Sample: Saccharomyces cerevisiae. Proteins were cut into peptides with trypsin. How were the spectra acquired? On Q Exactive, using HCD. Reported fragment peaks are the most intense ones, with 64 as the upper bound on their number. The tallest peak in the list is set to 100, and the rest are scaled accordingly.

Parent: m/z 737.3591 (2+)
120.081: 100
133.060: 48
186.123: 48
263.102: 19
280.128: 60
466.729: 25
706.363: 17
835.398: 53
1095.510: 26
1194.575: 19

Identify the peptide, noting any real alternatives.
#1 NVQVHQEPYVFN: firm, 99%

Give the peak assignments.
y1	133.060
y2	280.128
b6	706.363
b7	835.398
b8^2+	466.729
b9	1095.510
b10	1194.575
y2-17	263.102
a2	186.123
immonium F	120.081

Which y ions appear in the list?
y1 and y2.

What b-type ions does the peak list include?
b6, b7, b8, b9 and b10.

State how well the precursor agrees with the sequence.
That is an error of -0.8 ppm, since the calculated m/z is 737.3597.